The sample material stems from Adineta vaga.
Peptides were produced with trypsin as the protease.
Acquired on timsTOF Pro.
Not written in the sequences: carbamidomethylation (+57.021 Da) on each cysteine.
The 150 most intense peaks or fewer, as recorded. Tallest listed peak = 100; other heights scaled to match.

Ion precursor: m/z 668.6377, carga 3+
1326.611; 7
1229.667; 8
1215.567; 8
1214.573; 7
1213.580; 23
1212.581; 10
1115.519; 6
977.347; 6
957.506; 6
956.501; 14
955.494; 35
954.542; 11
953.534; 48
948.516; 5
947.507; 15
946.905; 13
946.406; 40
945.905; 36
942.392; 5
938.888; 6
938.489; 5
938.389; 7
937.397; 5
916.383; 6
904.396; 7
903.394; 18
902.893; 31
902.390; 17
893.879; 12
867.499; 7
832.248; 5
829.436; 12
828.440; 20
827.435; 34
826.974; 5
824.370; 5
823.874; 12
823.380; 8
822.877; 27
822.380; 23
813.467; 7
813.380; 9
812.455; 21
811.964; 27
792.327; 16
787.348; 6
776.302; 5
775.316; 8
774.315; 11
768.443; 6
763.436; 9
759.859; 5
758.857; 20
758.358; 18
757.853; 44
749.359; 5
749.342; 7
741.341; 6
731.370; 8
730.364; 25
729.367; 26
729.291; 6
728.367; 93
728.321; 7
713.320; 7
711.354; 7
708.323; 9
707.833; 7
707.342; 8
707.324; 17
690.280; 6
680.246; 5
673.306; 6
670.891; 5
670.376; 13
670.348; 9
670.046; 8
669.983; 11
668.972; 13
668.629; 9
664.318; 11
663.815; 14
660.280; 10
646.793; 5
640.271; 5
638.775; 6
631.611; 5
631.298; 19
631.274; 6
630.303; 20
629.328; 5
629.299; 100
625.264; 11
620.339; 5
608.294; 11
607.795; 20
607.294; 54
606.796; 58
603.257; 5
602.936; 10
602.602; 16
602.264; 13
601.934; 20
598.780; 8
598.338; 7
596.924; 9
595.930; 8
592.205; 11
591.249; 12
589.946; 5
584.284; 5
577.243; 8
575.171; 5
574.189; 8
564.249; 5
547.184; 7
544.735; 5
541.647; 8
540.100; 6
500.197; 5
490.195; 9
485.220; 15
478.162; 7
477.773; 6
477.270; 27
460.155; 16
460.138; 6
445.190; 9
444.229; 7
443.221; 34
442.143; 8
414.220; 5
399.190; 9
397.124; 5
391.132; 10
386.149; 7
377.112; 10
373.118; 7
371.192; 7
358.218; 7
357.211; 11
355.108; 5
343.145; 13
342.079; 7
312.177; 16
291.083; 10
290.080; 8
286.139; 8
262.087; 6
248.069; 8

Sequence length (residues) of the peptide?
Length: 16 residues.

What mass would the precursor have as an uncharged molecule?
2002.891 Da, the result of (m/z minus 1.00728) times 3.

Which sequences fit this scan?
LSCETSNPCQVVWMHR
Confidence in the match: very high, 99%
Lower-ranked matches: none

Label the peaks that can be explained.
- y4, 629.299
- y5, 728.367
- y9++, 606.796
- y9++ isotope, 607.294
- y12++, 757.853
- y15++ isotope, 946.406
- y15++, 945.905
- y7, 955.494
- y3, 443.221
- y6, 827.435
- y14++ isotope, 902.893
- y13++ isotope, 822.877
- y5 isotope, 729.367
- y5 2nd isotope, 730.364
- y13++, 822.380
- y4 isotope, 630.303
- y9++ 2nd isotope, 607.795
- y6 isotope, 828.440
- y12++ 2nd isotope, 758.857
- y14++ 2nd isotope, 903.394
- y12++ isotope, 758.358
- y14++, 902.390
- y11++, 707.324
- y2, 312.177
- b7, 792.327
- internal PCQV, 485.220
- y10++, 663.815
- y7 isotope, 956.501
- b3-H2O, 343.145
- y15++ 2nd isotope, 946.905
- b5, 591.249
- y14-NH3++, 893.879
- b7-H2O, 774.315
- y9++ 3rd isotope, 608.294
- y10++ isotope, 664.318
- y9, 1212.581
- internal SCE, 377.112
- y13-H2O++, 813.380
- b4, 490.195
- b7-H2O isotope, 775.316
- y13++ 2nd isotope, 823.380
- internal SC, 248.069
- internal CE, 290.080
- y5 3rd isotope, 731.370
- y10, 1326.611
- y5-NH3, 711.354
- internal SCET, 478.162
- y3 isotope, 444.229
- y12-NH3++, 749.342
- internal PCQ, 386.149
- y8, 1115.519
- y7 2nd isotope, 957.506
- internal CE-CO, 262.087
- internal PCQVV, 584.284
- y15-NH3++, 937.397
- internal NPCQ, 500.197
- y6++, 414.220

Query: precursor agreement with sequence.
The theoretical value, m/z 668.6343, yields a relative error of +5.0 ppm.

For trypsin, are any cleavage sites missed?
Missed sites: 0.

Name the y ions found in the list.
y2, y3, y4, y5, y6, y7, y8, y9, y10, y11, y12, y13, y14 and y15.

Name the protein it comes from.
Uncharacterized protein (EDS130_LOCUS24124, A0A814UUX1, Adineta ricciae), residues 1123 to 1138 (shared; other genes: 1).